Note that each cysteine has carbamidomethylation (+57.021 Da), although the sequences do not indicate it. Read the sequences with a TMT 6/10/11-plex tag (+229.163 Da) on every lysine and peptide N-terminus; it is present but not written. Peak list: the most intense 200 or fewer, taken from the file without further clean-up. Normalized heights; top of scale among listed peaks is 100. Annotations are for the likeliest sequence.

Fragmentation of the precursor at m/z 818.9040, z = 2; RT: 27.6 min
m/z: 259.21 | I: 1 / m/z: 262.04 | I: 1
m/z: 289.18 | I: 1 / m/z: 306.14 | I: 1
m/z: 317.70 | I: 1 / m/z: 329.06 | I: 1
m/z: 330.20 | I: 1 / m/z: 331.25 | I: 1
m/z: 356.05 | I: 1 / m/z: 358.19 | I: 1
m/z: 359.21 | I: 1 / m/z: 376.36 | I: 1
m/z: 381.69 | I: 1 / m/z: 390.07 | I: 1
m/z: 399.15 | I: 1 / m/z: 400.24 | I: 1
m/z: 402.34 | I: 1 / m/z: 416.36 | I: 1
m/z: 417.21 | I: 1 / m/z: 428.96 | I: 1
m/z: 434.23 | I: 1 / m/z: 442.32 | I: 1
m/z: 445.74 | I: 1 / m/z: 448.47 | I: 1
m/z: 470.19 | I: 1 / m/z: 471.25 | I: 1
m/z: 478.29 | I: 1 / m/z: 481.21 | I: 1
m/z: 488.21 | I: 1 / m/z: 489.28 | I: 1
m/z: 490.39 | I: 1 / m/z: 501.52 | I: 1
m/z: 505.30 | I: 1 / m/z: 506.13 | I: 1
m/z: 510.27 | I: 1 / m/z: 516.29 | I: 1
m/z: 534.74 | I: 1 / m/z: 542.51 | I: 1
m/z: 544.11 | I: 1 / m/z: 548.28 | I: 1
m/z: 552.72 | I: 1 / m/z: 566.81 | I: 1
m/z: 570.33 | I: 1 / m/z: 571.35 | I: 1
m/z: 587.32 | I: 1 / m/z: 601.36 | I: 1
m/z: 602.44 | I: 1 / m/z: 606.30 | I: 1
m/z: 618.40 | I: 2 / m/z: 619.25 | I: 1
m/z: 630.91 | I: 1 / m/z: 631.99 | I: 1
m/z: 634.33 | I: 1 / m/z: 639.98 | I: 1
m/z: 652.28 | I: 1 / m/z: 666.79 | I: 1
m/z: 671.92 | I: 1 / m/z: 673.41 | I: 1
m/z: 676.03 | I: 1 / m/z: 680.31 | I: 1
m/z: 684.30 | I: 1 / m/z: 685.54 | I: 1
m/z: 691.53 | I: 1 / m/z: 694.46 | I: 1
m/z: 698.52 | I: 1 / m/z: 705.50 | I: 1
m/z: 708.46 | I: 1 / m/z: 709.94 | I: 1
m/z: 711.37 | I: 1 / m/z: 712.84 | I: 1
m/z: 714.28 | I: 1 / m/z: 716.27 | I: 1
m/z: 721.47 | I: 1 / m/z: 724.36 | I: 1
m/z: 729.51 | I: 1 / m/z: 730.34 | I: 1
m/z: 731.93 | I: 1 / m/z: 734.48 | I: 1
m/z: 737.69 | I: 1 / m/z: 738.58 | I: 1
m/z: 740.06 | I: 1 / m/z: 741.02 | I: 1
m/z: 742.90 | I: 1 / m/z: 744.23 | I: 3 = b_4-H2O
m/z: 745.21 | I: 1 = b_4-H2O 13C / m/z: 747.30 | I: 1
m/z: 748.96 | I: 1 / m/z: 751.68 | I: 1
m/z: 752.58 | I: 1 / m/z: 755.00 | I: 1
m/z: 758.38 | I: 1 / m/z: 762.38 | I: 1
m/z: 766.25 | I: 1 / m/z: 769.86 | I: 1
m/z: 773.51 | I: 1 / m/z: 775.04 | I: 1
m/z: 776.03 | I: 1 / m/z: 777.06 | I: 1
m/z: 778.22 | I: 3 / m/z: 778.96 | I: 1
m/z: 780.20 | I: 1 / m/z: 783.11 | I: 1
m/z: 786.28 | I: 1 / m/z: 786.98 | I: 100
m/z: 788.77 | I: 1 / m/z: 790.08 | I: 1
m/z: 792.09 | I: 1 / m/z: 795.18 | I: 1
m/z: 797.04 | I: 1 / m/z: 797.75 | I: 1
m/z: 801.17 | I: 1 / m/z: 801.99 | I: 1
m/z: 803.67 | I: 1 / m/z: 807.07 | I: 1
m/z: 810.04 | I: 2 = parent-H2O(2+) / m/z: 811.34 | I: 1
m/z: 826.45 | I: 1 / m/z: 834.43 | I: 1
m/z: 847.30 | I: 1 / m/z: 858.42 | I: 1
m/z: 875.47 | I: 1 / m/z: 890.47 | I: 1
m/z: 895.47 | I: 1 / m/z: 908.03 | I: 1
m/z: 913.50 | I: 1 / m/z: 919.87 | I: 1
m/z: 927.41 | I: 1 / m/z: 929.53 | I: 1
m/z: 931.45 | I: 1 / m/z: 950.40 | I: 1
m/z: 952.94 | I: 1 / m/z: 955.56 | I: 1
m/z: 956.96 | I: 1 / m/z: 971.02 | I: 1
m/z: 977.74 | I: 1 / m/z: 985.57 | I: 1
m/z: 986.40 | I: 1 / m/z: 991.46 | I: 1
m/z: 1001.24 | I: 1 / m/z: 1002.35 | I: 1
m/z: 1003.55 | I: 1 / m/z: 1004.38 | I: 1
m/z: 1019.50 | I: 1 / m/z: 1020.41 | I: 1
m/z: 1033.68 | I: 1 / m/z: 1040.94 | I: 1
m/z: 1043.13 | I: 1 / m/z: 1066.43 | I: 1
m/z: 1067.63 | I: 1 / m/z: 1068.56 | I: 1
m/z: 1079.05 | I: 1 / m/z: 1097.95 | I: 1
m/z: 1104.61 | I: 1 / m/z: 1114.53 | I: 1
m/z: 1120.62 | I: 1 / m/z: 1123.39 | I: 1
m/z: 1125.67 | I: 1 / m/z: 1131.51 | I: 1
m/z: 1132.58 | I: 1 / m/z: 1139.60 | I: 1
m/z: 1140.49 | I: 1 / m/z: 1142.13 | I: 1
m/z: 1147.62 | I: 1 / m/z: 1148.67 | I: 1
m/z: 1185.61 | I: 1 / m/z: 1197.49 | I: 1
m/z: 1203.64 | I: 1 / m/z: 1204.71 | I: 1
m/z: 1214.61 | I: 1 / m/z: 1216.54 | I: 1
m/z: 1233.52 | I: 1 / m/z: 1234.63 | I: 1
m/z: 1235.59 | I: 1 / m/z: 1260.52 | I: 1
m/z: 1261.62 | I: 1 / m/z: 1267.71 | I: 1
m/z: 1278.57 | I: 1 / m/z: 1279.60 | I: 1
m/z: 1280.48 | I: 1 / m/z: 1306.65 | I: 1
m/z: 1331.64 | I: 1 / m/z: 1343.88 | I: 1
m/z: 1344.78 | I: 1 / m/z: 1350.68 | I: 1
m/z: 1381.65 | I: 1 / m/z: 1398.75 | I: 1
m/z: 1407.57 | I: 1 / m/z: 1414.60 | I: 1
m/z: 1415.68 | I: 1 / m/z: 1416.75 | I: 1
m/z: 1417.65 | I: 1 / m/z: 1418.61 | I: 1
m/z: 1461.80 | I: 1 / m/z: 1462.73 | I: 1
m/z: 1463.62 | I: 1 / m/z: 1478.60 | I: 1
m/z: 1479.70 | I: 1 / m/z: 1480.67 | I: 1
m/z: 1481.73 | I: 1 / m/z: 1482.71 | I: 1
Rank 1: EM(ox)QQQELAQMR [85%]; alternatively anything else [15%]
Mods: oxidation on M2
Molecular formula: C63[13C]4H114N19[15N]O23S2
Error: +1.4 ppm
Explained intensity: 4%
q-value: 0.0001
Protein: Transcription initiation factor TFIID subunit 4 (TAF4, O00268)
Location: 990-1000
Taxon: Homo sapiens
Observed mass: 1635.793 Da

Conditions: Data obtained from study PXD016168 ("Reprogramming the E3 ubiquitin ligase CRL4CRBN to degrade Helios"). Sample from Homo sapiens. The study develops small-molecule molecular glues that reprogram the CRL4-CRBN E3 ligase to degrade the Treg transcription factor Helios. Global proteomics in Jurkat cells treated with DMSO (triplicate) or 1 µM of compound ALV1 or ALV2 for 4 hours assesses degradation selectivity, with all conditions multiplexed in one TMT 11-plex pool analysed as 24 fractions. Conditions of this sample: run type: fraction series; strain: Jurkat; material: cells; health: T-cell acute lymphoblastic leukemia cell line; time: 4 hours; tmt channels: vehicle (DMSO) x3, ALV1 1 µM, ALV2 1 µM; fraction: 10. Proteins were digested with trypsin. Instrument used: Orbitrap Fusion Lumos. Fragmentation used: CID. Fragment masses are of low resolution, good to about 0.5 m/z.